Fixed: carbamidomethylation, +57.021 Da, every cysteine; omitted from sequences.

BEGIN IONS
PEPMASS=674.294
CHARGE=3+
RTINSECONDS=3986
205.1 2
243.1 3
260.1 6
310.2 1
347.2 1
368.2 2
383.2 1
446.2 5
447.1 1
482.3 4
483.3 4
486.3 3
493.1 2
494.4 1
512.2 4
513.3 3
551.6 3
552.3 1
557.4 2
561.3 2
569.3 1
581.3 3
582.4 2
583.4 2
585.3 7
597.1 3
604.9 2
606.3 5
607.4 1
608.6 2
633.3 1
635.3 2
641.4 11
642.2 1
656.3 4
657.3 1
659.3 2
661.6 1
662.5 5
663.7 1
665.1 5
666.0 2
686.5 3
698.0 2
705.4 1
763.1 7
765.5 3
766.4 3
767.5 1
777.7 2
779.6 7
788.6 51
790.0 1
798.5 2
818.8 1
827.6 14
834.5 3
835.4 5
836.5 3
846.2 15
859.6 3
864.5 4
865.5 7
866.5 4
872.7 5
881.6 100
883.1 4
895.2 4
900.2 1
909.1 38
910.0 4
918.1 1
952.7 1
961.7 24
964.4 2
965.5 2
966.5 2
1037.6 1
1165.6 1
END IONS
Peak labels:
* 788.6 = y12++
* 846.2 = y13++ +D
* 881.6 = y14++ +A
* 961.7 = y15++ +C
* 641.4 = y15+++
* 260.1 = b2 +VC
* 446.2 = b4 +AD
* 763.1 = b13++
* 827.6 = b14++ +E
* 909.1 = b15++ +Y
* 965.5 = y7-NH3
* 447.1 = b4 13C
Peptide: VCADPCQAHRTLDEYW
Match confidence: high, 99%
Share of listed intensity explained: 61%
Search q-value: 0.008
Precursor neutral mass: 2019.860 Da
Order not fixed by the main ion series: P5-D13

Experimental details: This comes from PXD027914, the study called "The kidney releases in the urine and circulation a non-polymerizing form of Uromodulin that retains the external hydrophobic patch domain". The biological material was derived from Homo sapiens. Recorded for this sample: method: Orbitrap Fusion Lumos, chymotrypsin digest, CID. Protein cleavage by chymotrypsin. These are CID spectra. The fragment scans are low resolution (about ±0.5 m/z).